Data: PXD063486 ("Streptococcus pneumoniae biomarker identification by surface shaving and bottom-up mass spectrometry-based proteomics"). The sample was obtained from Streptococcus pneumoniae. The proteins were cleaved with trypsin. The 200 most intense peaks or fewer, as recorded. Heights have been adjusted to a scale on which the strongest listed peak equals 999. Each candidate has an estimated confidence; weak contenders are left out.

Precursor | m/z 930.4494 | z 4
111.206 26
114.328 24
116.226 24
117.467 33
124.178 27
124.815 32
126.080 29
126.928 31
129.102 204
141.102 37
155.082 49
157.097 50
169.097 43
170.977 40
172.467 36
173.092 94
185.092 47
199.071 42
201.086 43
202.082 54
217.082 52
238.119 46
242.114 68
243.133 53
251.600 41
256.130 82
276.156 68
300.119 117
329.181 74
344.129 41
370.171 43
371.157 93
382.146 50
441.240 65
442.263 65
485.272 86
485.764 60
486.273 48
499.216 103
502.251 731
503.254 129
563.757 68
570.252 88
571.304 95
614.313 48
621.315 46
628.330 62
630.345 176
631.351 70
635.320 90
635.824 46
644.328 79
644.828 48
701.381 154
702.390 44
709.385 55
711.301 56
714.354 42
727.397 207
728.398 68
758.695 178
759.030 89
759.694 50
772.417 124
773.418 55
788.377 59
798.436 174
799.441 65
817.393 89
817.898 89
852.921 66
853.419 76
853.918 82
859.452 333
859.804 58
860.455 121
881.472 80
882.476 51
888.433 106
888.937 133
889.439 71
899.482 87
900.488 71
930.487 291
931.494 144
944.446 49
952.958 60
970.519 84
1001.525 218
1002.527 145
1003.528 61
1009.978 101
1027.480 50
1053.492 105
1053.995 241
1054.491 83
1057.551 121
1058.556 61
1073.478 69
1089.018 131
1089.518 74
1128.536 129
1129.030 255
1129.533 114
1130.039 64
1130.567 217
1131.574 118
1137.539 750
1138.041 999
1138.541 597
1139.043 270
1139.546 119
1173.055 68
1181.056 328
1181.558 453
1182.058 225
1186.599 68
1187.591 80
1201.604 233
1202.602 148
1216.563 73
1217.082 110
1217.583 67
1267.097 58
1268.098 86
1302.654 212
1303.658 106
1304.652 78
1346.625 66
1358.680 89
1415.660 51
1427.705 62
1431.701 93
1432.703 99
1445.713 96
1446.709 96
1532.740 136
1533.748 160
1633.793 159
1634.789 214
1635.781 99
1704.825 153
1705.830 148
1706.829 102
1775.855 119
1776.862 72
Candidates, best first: {"LEKAEGVATASETASPASNEAATTETAEAASAAKPEEK": "almost certain, 99%"}
Molecular formula: C153H252N42O65
Theoretical neutral mass: 3717.7705 Da
Precursor error: -0.5 ppm
Matched intensity: 86%
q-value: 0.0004
Measured neutral mass: 3717.768 Da
Stretches of unproven order: L1-E2, K3-A4, P35-E36, E37-K38
Identified fragments: 276.156 y(2), 502.251 y(4), 630.345 y(5), 701.381 y(6), 772.417 y(7), 859.452 y(8), 1001.525 y(10), 1130.567 y(11), 1201.604 y(12), 1302.654 y(13), 1431.701 y(14), 1532.740 y(15), 1633.793 y(16), 817.393 y(16)^2, 1704.825 y(17), 852.921 y(17)^2, 1775.855 y(18), 888.433 y(18)^2, 952.958 y(19)^2, 1009.978 y(20)^2, 1053.492 y(21)^2, 1089.018 y(22)^2, 1137.539 y(23)^2, 758.695 y(23)^3, 1181.056 y(24)^2, 1216.563 y(25)^2, 1267.097 y(26)^2, 243.133 b(2), 442.263 b(4), 571.304 b(5), 628.330 b(6), 727.397 b(7), 798.436 b(8), 899.482 b(9), 970.519 b(10), 485.764 b(10)^2, 1057.551 b(11), 1186.599 b(12), 644.328 b(13)^2, 1358.680 b(14), 1445.713 b(15), 129.102 y(1)-H2O, 944.446 y(19)-NH3^2, 1128.536 y(23)-H2O^2, 1129.030 y(23)-NH3^2, 709.385 b(7)-H2O, 881.472 b(9)-H2O, 441.240 b(9)-H2O^2, 635.320 b(13)-H2O^2, 1427.705 b(15)-H2O, 714.354 b(15)-H2O^2, 141.102 int. PA-CO, 155.082 int. AT-H2O, 157.097 int. GV, 169.097 int. PA, 173.092 int. AT, 185.092 int. SP, 199.071 int. SE-H2O, 201.086 int. AE, 202.082 int. SN, 217.082 int. SE, 238.119 int. ASP-H2O, 256.130 int. ASP, 329.181 int. EKA, 370.171 int. PASN, 499.216 int. PASNE, 570.252 int. PASNEA, 503.254 y(4) iso1, 631.351 y(5) iso1, 635.824 b(13)-H2O^2 iso1, 644.828 b(13)^2 iso1, 702.390 y(6) iso1, 728.398 b(7) iso1, 759.030 y(23)^3 iso1, 773.418 y(7) iso1, 799.441 b(8) iso1, 817.898 y(16)^2 iso1, 853.419 y(17)^2 iso1, 853.918 y(17)^2 iso2, 860.455 y(8) iso1, 882.476 b(9)-H2O iso1, 888.937 y(18)^2 iso1, 889.439 y(18)^2 iso2, 900.488 b(9) iso1, 1002.527 y(10) iso1, 1003.528 y(10) iso2, 1053.995 y(21)^2 iso1, 1054.491 y(21)^2 iso2, 1058.556 b(11) iso1, 1089.518 y(22)^2 iso1, 1129.533 y(23)-NH3^2 iso1, 1130.039 y(23)-NH3^2 iso2, 1131.574 y(11) iso1, 1138.041 y(23)^2 iso1, 1138.541 y(23)^2 iso2, 1139.043 y(23)^2 iso3, 1181.558 y(24)^2 iso1, 1182.058 y(24)^2 iso2, 1202.602 y(12) iso1, 1303.658 y(13) iso1, 1304.652 y(13) iso2, 1432.703 y(14) iso1, 1446.709 b(15) iso1, 1533.748 y(15) iso1, 1634.789 y(16) iso1, 1635.781 y(16) iso2, 1705.830 y(17) iso1, 1706.829 y(17) iso2, 1776.862 y(18) iso1